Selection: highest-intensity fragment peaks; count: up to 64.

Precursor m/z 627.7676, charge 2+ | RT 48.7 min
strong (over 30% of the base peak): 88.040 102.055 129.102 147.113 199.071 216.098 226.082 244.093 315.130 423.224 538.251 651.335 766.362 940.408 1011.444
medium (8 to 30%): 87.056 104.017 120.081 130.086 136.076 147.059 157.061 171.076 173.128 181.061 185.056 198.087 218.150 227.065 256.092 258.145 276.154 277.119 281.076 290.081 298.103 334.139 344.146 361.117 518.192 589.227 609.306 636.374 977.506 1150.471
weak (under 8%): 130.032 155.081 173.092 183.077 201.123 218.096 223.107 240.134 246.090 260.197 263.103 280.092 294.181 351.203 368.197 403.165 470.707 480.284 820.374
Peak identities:
244.093 → b2+
1011.444 → y8+
216.098 → a2+
940.408 → y7+
423.224 → y3+
766.362 → y6+
147.113 → y1+
226.082 → b2-H2O+
129.102 → y1-H2O+
651.335 → y5+
88.040 → Imm-D
538.251 → y4+
102.055 → Imm-E
315.130 → b3+
87.056 → a1+
130.086 → y1-NH3+
120.081 → Imm-F
276.154 → y2+
258.145 → y2-H2O+
518.192 → C[Propionamide]DLD internal
227.065 → b2-NH3+
298.103 → b3-NH3+
361.117 → AC[Propionamide]D internal
290.081 → C[Propionamide]D internal
344.146 → DLD internal
277.119 → FE internal
218.096 → AC[Propionamide]-CO internal
246.090 → AC[Propionamide] internal
403.165 → C[Propionamide]DL internal
263.103 → DF internal
470.707 → y7++
Peptide candidates: {"NEAC[Propionamide]DLDFEK": "90%"}
PTMs: propionamide on C4; Elemental formula: C52H79N13O21S; Calculated monoisotopic mass: 1253.5234 Da; Precursor error: -2.2 ppm; Explained intensity: 72%; Bond coverage: 8 of 9; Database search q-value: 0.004; Protein match: Uridine phosphorylase (udp, D8DYI9); Residues: 151-160; Organism: Segatella baroniae; Neutral mass: 1253.521 Da

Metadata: The origin of the sample is Segatella baroniae B14. Proteins were cut into peptides with trypsin. Fragmentation: HCD; instrument: Q Exactive HF.